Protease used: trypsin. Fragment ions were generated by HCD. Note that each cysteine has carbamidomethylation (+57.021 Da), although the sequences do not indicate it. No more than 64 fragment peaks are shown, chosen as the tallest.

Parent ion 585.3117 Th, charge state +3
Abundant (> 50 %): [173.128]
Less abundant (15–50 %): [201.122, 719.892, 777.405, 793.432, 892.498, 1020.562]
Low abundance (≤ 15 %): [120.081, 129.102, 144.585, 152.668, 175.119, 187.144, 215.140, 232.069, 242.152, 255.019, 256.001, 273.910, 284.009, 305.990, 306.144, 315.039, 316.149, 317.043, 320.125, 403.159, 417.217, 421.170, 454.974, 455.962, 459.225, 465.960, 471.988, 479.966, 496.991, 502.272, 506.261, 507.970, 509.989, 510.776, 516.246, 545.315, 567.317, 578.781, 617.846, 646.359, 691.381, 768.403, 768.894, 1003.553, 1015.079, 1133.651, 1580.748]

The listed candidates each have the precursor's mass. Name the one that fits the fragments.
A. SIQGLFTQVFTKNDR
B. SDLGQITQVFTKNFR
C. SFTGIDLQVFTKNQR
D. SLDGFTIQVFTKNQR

Choose D, SLDGFTIQVFTKNQR. Matched b and y ions stand at 4 for A, 4 for B, 11 for C and 16 for D.

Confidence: firm, 99%
Ions assigned: y1 175.119 | y3 417.217 | y4 545.315 | y5 646.359 | y6 793.432 | y7 892.498 | y8 1020.562 | y8²⁺ 510.776 | y9 1133.651 | y9²⁺ 567.317 | y10²⁺ 617.846 | y11²⁺ 691.381 | y12²⁺ 719.892 | y13²⁺ 777.405 | b2 201.122 | b3 316.149 | y8-NH3²⁺ 502.272 | y13-H2O²⁺ 768.403 | y13-NH3²⁺ 768.894 | a2 173.128 | int TI-CO 187.144 | int TI 215.140 | int GFT 306.144 | int DGF 320.125 | int DGFT 421.170 | Imm-F 120.081